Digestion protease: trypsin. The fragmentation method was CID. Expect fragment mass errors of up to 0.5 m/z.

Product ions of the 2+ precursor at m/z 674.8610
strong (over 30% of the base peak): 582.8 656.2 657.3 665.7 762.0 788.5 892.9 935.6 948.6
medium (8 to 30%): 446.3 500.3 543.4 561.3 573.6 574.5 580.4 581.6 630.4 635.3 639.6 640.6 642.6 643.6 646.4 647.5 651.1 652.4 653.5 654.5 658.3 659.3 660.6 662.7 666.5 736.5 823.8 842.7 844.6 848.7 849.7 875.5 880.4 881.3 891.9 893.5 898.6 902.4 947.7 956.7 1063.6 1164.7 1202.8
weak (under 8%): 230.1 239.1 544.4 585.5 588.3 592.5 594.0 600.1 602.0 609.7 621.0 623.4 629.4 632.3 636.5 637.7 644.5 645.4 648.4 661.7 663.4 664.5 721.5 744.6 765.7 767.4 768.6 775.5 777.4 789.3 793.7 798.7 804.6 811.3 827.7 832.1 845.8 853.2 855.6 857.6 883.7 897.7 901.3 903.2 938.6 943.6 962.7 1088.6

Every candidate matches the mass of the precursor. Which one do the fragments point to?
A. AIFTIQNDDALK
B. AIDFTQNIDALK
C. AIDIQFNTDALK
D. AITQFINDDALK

AITQFINDDALK (D). Matched b and y ion counts: 8 for A, 7 for B, 7 for C and 10 for D.

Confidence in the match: high
Peak labels: 446.3 -> y4, 543.4 -> b5-18 or y5-18, 561.3 -> y5 or b5, 582.8 -> y10^2+, 639.6 -> y11^2+, 646.4 -> a6, 665.7 -> p-18^2+, 788.5 -> y7, 789.3 -> y7 isotope, 875.5 -> a8, 935.6 -> y8, 1063.6 -> y9, 1164.7 -> y10, 1202.8 -> b11